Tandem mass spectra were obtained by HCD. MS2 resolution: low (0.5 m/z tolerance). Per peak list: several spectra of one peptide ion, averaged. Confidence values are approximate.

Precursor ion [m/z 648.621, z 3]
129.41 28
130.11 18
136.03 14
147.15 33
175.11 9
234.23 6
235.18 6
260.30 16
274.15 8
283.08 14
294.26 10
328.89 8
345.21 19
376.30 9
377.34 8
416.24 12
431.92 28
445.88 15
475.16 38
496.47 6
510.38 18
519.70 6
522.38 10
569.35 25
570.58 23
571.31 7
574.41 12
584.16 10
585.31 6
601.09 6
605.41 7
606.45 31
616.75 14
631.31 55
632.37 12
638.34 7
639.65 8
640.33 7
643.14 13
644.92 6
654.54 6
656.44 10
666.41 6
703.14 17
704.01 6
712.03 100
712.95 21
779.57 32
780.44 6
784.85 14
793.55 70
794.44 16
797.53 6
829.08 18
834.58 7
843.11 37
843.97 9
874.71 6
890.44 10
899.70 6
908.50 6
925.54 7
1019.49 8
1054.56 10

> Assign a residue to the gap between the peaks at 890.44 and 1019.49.
The peaks are 129.05 apart, matching glutamate (E) with residue mass 129.04.

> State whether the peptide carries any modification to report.
The answer is yes: carbamidomethylation on C3 and carbamidomethylation on C10.

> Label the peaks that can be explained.
130.11  y1-NH3
136.03  imm(Y)
147.15  y1
260.30  y2
294.26  b2
328.89  b5^2
445.88  b7^2
475.16  b11^3
510.38  b8^2
522.38  y4
569.35  b4
574.41  b9^2
638.34  b5-H2O
644.92  y10^2
654.54  b10^2
656.44  b5
712.03  b11^2
793.55  b12^2
797.53  y6
843.11  b13^2
890.44  b7
899.70  b14^2
908.50  y7-NH3
925.54  y7
1019.49  b8
1054.56  y8

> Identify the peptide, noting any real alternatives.
HRC(cam)DSPHEQC(cam)DYVIK
Assignment confidence: very strong

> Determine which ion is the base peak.
The annotation at m/z 712.03 is b11^2, which stands for the first 11 residues (HRCDSPHEQCD), charge 2+.

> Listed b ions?
b2, b4, b5, b7, b8, b9, b10, b11, b12, b13 and b14.

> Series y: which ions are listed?
y1, y2, y4, y6, y7, y8 and y10.

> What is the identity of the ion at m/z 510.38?
Peak m/z 510.38 -> b8^2: the first 8 residues (HRCDSPHE), charge 2+.